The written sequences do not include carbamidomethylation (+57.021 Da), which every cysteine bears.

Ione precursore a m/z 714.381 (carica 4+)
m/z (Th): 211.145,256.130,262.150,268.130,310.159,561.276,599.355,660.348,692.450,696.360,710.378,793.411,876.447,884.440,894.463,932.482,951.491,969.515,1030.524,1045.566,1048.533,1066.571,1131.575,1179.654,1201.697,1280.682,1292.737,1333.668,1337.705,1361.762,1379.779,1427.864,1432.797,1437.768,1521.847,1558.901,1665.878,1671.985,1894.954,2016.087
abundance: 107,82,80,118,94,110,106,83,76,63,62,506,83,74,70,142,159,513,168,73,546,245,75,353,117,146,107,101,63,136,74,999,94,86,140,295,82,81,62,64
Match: KLGHSEFGLPILSAAPSTPGTPVESSFK (prob. 90%)
Mods: none
Elemental formula: C130H204N32O40
Bond coverage: 12 of 27
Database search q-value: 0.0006
From protein: Biotin carboxylase (SMACR_09567, A0A8S8ZG96)
Position in protein: 1133-1160
Organism: Sordaria macrospora
Measured neutral mass: 2853.495 Da
Residues the ladder does not order: K1-S5, E6-L9, P16-T18, V23-K28
Annotation: 211.15 internal LP | 256.13 internal APS | 262.15 b5++ | 696.36 y6 | 793.41 y7 | 876.45 y8-H2O | 894.46 y8 | 951.49 y9 | 969.52 b9 | 1030.52 y10-H2O | 1048.53 y10 | 1066.57 b10 | 1131.58 y11-H2O | 1179.65 b11 | 1292.74 b12 | 1333.67 y13 | 1361.76 b13-H2O | 1379.78 b13 | 1432.80 b14-H2O | 1521.85 b15

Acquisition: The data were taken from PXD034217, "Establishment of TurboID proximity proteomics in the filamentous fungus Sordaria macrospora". The sample analysed here came from Sordaria macrospora. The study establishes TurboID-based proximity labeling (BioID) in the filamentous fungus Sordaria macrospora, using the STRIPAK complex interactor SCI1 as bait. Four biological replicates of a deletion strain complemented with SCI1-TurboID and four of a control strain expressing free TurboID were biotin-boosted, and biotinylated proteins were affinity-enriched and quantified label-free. Proteolytic enzyme: trypsin. Acquired on Q Exactive HF. The peak lists were processed by MaxQuant, which moves fragments of known charge to their 1+ m/z.